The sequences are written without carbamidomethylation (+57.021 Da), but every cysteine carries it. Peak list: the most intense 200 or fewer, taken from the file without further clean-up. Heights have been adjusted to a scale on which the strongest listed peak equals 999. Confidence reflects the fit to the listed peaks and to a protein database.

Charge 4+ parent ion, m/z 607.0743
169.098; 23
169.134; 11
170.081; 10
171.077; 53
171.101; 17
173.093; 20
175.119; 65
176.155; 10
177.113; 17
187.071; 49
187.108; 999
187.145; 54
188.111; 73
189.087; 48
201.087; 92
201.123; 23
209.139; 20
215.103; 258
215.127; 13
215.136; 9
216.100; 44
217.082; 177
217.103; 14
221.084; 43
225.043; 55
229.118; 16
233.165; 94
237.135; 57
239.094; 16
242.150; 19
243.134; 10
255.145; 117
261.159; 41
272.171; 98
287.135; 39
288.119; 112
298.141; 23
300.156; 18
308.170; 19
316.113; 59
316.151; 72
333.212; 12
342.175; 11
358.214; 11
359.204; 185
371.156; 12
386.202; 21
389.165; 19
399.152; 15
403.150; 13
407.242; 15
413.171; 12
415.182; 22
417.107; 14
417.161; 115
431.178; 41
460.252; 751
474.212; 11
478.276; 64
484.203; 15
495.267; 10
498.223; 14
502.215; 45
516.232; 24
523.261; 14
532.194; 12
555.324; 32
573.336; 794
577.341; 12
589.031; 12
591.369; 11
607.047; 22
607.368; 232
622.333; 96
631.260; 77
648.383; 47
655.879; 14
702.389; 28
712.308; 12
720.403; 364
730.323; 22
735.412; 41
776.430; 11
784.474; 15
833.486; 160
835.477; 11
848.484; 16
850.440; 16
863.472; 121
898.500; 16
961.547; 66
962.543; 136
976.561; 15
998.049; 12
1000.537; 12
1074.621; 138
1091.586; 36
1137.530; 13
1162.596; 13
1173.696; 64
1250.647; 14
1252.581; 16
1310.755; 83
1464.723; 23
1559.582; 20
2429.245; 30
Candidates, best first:
  DVTDAEVSQAVHVLQLFLTSPR (near certain)
Chemical formula: C107H173N29O35; Precursor error: +1.3 ppm; Explained intensity: 83%; Backbone bonds with an ion: 17 of 21; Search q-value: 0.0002
Identified fragments:
m/z 171.08: int TS-H2O
m/z 171.10: y3-H2O²⁺
m/z 173.09: int AE-CO
m/z 175.12: y1
m/z 187.07: int DA
m/z 187.11: a2
m/z 188.11: a2 isotope
m/z 189.09: int TS
m/z 201.09: int AE
m/z 201.12: int VT
m/z 209.14: int VH-CO
m/z 215.10: b2
m/z 216.10: int SQ
m/z 217.08: int TD
m/z 217.10: int SQ isotope
m/z 229.12: int EV
m/z 233.17: int LF-CO
m/z 237.14: int VH
m/z 242.15: int LQ
m/z 255.15: y2-NH3
m/z 261.16: int LF
m/z 272.17: y2
m/z 287.14: int SQA
m/z 288.12: int TDA
m/z 298.14: b3-H2O
m/z 300.16: int AEV
m/z 308.17: int AVH
m/z 316.11: int DAE
m/z 316.15: b3
m/z 342.18: y3-NH3
m/z 359.20: y3
m/z 386.20: int VSQA
m/z 407.24: int AVHV
m/z 413.17: b4-H2O
m/z 415.18: int DAEV
m/z 417.16: int TDAE
m/z 431.18: b4
m/z 460.25: y4
m/z 478.28: int HVLQ
m/z 484.20: b5-H2O
m/z 502.22: b5
m/z 555.32: y5-H2O
m/z 573.34: y5
m/z 631.26: b6
m/z 655.88: y11²⁺
m/z 702.39: y6-H2O
m/z 712.31: b7-H2O
m/z 720.40: y6
m/z 730.32: b7
m/z 833.49: y7
m/z 848.48: y15²⁺
m/z 961.55: y8
m/z 962.54: y17²⁺
m/z 998.05: y18²⁺
m/z 1074.62: y9
m/z 1173.70: y10
m/z 1252.58: b12
m/z 1310.76: y11
m/z 1464.72: b14

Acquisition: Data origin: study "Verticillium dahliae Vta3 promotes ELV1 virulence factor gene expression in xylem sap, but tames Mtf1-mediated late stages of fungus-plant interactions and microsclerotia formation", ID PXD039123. The sample derives from Verticillium dahliae JR2. Recorded for this sample: strain: JR2; material: mycelium; medium: potato dextrose medium; time: 5 days growth; extract: GFP-Trap pull-down eluate. Digestion enzyme: trypsin. The spectra were recorded on Q Exactive HF. The peak lists were processed by MaxQuant, which moves fragments of known charge to their 1+ m/z.